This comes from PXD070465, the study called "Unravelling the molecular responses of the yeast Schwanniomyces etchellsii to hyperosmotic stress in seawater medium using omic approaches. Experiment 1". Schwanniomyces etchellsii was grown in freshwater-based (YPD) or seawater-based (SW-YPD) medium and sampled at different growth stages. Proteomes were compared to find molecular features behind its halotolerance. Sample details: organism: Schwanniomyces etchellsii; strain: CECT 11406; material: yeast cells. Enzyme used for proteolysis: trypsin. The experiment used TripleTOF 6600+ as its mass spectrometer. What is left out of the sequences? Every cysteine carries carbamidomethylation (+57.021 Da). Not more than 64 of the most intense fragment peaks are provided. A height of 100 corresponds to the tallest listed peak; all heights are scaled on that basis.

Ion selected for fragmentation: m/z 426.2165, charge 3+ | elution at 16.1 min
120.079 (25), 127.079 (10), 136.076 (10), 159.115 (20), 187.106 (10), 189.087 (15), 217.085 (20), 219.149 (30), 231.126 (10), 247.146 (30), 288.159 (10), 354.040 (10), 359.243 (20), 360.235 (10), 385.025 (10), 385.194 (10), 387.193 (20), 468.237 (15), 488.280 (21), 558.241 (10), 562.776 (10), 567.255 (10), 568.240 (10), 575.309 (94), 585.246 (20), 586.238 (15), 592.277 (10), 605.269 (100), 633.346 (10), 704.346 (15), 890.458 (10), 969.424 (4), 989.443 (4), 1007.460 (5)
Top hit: SEAVESVSEAIR [confident, 99%]
Mods: none | Chemical formula: C52H89N15O22 | Calculated monoisotopic mass: 1275.6307 Da | Precursor error: -2.3 ppm | Explained intensity: 37% | Backbone bonds with an ion: 6 of 11 | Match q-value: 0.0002 | Measured neutral mass: 1275.628 Da | Order not shown by the fragments: S1-E2, A3-V4, E5-V7, I11-R12
Peak identities:
120.079 25 unknown
127.079 10 unknown
136.076 10 unknown
159.115 20 unknown
187.106 10 unknown
189.087 15 a(2)
217.085 20 b(2)
219.149 30 unknown
231.126 10 unknown
247.146 30 unknown
288.159 10 y(5) 2+
354.040 10 unknown
359.243 20 y(3)
360.235 10 unknown
385.025 10 unknown
385.194 10 unknown
387.193 20 b(4)
468.237 15 unknown
488.280 21 y(4)
558.241 10 unknown
562.776 10 unknown
567.255 10 unknown
568.240 10 unknown
575.309 94 y(5)
585.246 20 b(6)-H2O
586.238 15 unknown
592.277 10 unknown
605.269 100 unknown
633.346 10 unknown
704.346 15 unknown
890.458 10 y(8)
969.424 4 unknown
989.443 4 b(10)
1007.460 5 unknown